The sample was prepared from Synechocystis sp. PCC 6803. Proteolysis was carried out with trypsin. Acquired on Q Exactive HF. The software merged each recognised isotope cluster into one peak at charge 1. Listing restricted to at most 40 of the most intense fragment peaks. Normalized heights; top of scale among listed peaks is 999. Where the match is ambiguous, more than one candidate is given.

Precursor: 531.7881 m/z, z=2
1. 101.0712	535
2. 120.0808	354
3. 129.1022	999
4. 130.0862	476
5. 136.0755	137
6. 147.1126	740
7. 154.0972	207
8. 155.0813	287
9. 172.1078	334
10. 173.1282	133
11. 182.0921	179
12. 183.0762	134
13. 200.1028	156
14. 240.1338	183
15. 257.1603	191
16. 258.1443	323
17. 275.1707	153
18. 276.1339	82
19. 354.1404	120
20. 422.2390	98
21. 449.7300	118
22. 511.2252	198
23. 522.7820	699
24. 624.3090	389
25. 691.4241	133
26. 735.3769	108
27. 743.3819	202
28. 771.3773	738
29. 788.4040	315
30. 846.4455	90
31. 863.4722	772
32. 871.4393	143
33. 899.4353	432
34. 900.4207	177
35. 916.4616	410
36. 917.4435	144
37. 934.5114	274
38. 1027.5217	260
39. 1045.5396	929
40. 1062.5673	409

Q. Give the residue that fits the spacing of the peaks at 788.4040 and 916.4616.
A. A residue mass of 128.0586, that of glutamine (Q), matches the observed gap of 128.0576.

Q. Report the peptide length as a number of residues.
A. 9 residues long.

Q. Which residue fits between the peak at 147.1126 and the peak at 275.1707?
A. The interval measures 128.0581 and matches glutamine (Q), residue mass 128.0586.

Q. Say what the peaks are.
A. {"y1 +K": 147.11, "y2 +Q": 275.17, "y3 +F": 422.24, "y5 +RL": 691.42, "y7 +GD": 863.47, "y8 +A": 934.51, "b2 +QA": 200.10, "b7": 788.40, "b8 +Q": 916.46, "y1-H2O": 129.10, "y1-NH3": 130.09, "y2-H2O": 257.16, "y2-NH3": 258.14, "y7-NH3": 846.45, "b2-H2O": 182.09, "b2-NH3": 183.08, "b4-H2O": 354.14, "b5-NH3": 511.23, "b6-NH3": 624.31, "b7-NH3": 771.38, "b8-NH3": 899.44, "b8-H2O^2": 449.73, "a1": 101.07, "a2": 172.11, "p-H2O^2": 522.78, "p": 1062.57, "internal FQ": 276.13, "immonium F": 120.08}

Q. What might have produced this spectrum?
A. QAGDRLFQK, near certain, 99%

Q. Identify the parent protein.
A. Allophycocyanin alpha chain (apcA, Q01951), residues 53 to 61.

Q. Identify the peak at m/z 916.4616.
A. Peak at m/z 916.4616, assigned b8: the first 8 residues (QAGDRLFQ), charge 1+.

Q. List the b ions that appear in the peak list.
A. b2, b7 and b8.